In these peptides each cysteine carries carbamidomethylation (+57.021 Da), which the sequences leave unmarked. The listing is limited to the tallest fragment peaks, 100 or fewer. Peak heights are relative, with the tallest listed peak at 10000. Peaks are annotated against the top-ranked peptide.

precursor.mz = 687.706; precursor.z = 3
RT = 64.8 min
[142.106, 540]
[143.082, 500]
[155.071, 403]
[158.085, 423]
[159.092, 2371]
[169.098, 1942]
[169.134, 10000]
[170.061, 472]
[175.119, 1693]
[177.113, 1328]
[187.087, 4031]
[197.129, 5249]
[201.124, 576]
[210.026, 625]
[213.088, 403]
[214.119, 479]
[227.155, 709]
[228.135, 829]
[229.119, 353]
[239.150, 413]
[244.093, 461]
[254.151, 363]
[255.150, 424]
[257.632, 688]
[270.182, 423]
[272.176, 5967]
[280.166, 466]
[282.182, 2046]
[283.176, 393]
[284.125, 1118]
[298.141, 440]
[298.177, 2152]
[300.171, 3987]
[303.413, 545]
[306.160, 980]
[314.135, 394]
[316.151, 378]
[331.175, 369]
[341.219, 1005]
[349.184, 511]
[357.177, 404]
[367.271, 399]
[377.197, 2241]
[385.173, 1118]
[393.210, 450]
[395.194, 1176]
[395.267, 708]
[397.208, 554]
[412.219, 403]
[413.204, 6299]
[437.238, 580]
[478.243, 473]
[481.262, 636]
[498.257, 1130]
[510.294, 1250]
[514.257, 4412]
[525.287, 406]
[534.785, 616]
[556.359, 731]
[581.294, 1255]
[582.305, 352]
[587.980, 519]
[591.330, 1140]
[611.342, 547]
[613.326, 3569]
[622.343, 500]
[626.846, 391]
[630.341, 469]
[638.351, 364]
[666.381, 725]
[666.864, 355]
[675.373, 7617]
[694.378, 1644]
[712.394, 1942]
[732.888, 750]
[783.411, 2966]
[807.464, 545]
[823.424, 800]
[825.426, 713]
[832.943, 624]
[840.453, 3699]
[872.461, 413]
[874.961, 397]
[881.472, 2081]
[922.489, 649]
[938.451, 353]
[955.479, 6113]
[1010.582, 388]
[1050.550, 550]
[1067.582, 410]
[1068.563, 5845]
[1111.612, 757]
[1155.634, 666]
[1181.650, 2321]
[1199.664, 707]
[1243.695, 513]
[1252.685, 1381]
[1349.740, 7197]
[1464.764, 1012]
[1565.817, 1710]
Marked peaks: 175.119 = y_1 +R, 306.160 = y_2 +M, 377.197 = y_3 +A, 514.257 = y_4 +H, 257.632 = y_4++, 613.326 = y_5 +V, 712.394 = y_6 +V, 840.453 = y_7 +Q, 955.479 = y_8 +D, 478.243 = y_8++, 1068.563 = y_9 +L, 534.785 = y_9++, 1181.650 = y_10 +L, 591.330 = y_10++, 1252.685 = y_11 +A, 626.846 = y_11++, 1349.740 = y_12 +P, 675.373 = y_12++, 1464.764 = y_13 +D, 732.888 = y_13++, 1565.817 = y_14 +T, 783.411 = y_14++, 832.943 = y_15++ +V, 881.472 = y_16++ +P, 587.980 = y_16+++, 300.171 = b_2 +LW, 823.424 = y_7-NH3, 412.219 = y_7-NH3++, 938.451 = y_8-NH3, 1050.550 = y_9-H2O, 666.864 = y_12-NH3++, 872.461 = y_16-H2O++, 272.176 = a_2, 169.098 = internal PA, 169.134 = internal PV-CO, 197.129 = internal PV, 201.124 = internal VT, 213.088 = internal DP, 228.135 = internal QV, 229.119 = internal LD, 244.093 = internal DQ, 280.166 = internal PVT-H2O, 282.182 = internal PAL, 284.125 = internal DPA, 298.141 = internal VTD-H2O, 298.177 = internal PVT, 314.135 = internal TDP, 316.151 = internal VTD, 357.177 = internal LDQ, 385.173 = internal TDPA, 395.267 = internal PALL, 397.208 = internal DPAL, 413.204 = internal PVTD, 510.294 = internal PALLD, 581.294 = internal PVTDPA, 638.351 = internal PALLDQ, 159.092 = imm W
Sequences that fit:
* LWPVTDPALLDQVVHAMR: confident, 99%
Mods: none
Formula: C94H149N25O25S
Matched intensity: 80%
Protein match: DUF1015 domain-containing protein (NITINOP_3382, A0A0S4KVC5)
Protein positions: 194-211
Taxon: Candidatus Nitrospira
Precursor neutral mass: 2060.096 Da

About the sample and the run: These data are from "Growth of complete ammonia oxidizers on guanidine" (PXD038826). The origin of the sample is Candidatus Nitrospira inopinata. Proteomics of the comammox bacterium Nitrospira inopinata grown on guanidine or ammonium as sole substrate. The design compares protein expression between the two substrate treatments, with replicate cultures. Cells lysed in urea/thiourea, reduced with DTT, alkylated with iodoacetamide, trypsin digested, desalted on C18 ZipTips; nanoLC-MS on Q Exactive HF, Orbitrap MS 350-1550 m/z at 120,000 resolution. Proteolytic enzyme: trypsin. Run on Q Exactive HF, fragmented with HCD.